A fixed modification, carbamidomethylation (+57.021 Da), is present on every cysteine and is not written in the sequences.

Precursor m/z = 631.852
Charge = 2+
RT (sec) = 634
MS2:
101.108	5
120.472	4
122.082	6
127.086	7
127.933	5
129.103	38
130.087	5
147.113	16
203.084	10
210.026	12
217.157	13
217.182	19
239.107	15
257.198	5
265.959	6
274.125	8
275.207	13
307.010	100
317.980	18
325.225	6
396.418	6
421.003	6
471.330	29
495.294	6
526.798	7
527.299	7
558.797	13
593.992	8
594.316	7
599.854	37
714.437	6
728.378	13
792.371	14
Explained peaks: 147.113 is y(1) +K; 275.207 is y(2) +K; 471.330 is y(4) +PV; 495.294 is y(8)²⁺; 203.084 is b(2) +AM; 274.125 is b(3) +A; 792.371 is b(7); 558.797 is b(10)²⁺ +PVK; 129.103 is y(1)-H2O; 130.087 is y(1)-NH3; 257.198 is y(2)-H2O; 728.378 is b(7)-CH4SO; 599.854 is precursor-CH4SO²⁺; 325.225 is internal PVK; 101.108 is Imm-K
Putative peptide: AMAM[Oxidation]KKDPVKK
Probability correct: 0.99
Other candidates: -
Molecular formula: C54H99N15O15S2
Share of listed intensity explained: 46%
Bonds covered: 5 of 10
Species: Homo sapiens
Observed mass: 1261.689 Da
Stretches of unproven order: A1-M2, M4-D7, P8-V9

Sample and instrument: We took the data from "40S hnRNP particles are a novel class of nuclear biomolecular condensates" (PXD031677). Organism of origin: Homo sapiens. Cleaved with trypsin.